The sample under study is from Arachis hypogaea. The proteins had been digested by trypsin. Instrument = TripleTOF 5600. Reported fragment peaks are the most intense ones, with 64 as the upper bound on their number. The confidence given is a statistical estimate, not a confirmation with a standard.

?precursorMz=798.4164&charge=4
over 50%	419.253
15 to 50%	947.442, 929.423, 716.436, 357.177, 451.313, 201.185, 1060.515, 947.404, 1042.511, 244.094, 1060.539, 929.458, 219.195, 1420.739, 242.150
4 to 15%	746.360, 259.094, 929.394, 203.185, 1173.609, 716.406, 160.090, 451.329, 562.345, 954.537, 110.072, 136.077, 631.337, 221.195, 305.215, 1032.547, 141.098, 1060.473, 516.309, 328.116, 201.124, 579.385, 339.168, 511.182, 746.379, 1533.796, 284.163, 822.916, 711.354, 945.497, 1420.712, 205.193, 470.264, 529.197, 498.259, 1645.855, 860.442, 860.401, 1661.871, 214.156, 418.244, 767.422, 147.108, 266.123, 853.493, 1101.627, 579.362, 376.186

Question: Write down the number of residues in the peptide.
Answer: 23 residues in total.

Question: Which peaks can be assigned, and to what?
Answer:
110.072  immonium H
201.124  SI internal
214.156  IQ-CO internal
242.150  IQ internal
244.094  QD internal
266.123  HQ internal
305.215  whole tag
328.116  PDD internal
357.177  IQD internal
419.253  b1
451.313  y1
470.264  IIQD internal
516.309  b2
562.345  y2-NH3
579.385  y2
631.337  b3
716.436  y3
746.360  b4
767.422  y10^2
822.916  y11-NH3^2
853.493  y4
860.401  b6
929.423  b7-H2O
945.497  y13^2
947.442  b7
954.537  y5
1042.511  b8-H2O
1060.515  b8
1101.627  y6
1173.609  b9
1420.739  y9
1533.796  y10
1661.871  y11

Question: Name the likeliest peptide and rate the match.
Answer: (itraq8)-NPDDGGSIIQDLQISTMFTHHQK(itraq8) (secure)

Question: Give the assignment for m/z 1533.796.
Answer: You are looking at y10 at m/z 1533.796, which corresponds to the last 10 residues (ISTMFTHHQK), charge 1+.

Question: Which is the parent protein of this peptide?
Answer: Phospholipase D (plda2, Q2HWT8), residues 310 to 332; it is shared, with other genes numbering 1.

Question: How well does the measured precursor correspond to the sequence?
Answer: +0.8 ppm, based on a calculated m/z of 798.4157.